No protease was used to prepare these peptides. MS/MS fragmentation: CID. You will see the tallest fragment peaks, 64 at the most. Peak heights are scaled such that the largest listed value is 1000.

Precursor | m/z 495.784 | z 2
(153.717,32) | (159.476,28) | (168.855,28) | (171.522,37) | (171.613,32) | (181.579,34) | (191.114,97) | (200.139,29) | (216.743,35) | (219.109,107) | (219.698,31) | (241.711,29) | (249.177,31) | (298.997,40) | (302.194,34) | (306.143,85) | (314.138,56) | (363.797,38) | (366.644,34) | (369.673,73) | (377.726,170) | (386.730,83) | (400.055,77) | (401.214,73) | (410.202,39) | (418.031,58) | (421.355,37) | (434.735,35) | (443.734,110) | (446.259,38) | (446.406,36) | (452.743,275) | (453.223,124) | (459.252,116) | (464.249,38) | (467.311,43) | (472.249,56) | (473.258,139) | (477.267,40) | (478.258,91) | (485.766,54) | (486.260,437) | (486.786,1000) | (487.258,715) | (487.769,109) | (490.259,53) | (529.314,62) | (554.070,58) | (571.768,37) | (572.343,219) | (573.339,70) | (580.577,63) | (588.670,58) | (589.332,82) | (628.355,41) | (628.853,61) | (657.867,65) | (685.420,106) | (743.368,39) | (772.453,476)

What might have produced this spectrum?
AFSILNTPK (0.90)

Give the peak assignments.
191.114  a2+
219.109  b2+
306.143  b3+
377.726  y7-H2O++
386.730  y7++
401.214  b4-H2O+
459.252  y4+
572.343  y5+
685.420  y6+
772.453  y7+

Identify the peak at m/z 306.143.
The signal at m/z 306.143 corresponds to b3+, namely the first 3 residues (AFS), charge 1+.

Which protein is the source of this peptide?
Nuclear mitotic apparatus protein 1 (NUMA1, Q14980), residues 2049 to 2057.

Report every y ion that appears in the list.
y4, y5, y6 and y7.